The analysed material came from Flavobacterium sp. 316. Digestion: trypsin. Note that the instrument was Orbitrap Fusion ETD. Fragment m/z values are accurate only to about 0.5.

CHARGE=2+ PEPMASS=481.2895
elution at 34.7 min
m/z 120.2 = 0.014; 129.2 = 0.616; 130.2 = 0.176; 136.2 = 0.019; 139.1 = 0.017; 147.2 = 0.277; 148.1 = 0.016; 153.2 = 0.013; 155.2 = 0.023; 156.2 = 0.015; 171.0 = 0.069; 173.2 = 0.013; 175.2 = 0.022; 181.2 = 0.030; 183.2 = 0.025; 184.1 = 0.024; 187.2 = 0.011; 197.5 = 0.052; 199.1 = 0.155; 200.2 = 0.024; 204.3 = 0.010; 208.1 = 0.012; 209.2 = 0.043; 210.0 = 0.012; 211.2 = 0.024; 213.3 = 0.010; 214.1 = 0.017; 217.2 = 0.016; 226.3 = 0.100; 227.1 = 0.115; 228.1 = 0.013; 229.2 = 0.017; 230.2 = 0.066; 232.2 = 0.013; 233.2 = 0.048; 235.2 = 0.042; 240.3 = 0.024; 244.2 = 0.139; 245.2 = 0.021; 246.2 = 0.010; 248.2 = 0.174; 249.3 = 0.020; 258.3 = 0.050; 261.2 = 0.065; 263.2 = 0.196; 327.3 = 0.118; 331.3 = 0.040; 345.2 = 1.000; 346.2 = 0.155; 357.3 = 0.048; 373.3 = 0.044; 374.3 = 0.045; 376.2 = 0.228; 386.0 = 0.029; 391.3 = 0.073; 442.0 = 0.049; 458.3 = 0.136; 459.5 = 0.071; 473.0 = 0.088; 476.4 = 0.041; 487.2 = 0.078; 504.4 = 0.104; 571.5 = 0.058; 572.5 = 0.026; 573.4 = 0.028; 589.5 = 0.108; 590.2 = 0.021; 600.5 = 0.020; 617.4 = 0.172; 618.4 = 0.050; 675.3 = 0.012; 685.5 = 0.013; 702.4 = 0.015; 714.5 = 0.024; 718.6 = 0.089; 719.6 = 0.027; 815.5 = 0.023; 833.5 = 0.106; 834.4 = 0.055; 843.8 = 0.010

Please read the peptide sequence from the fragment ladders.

Precursor (2+) at m/z 481.2895: neutral mass 960.564 Da.

y ions in order from the C-terminus, measured from water plus a proton (19.018):
y1 147.2: +128.2 = K/Q
y2 244.2: +97.0 = P
y3 357.3: +113.1 = L/I
y4 504.4: +147.1 = F
y5 617.4: +113.0 = L/I
y7 833.5: +216.1 = perhaps D + T, or E + S (order unknown)
Step from the final y ion to the whole peptide (MH+): 128.1 = K/Q

b-ion ladder, read starting at the N-terminus, from a single proton (1.007):
b2 258.3: +257.3 = perhaps A + W, or C(+57.02) + P, or E + K/Q, or R + T (order unknown)
b3 345.2: +86.9 = S
b4 458.3: +113.1 = L/I
b6 718.6: +260.3 = perhaps E + M, or F + L/I, or L/I + M(+15.99), or P + Y (order unknown)
Step from the last b ion to MH+ less water: 225.0 = perhaps K/Q + P (order unknown)

From b 258.3, y 833.5 and the neutral mass: 129.2 = E

The match is the peptide KESLFIPK. Its calculated mass is 960.564 Da. These steps cannot tell L from I or K from Q.

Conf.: 0.95
Annotation:
y1-H2O+	129.2
y1+	147.2
y2-H2O+	226.3
y2-NH3+	227.1
a2+	230.2
b2-H2O+	240.3
y2+	244.2
b2+	258.3
b3-H2O+	327.3
b3+	345.2
y3+	357.3
b4+	458.3
y4+	504.4
y5-NH3+	600.5
y5+	617.4
y5+ isotope	618.4
b6+	718.6
b6+ isotope	719.6
y7+	833.5
y7+ isotope	834.4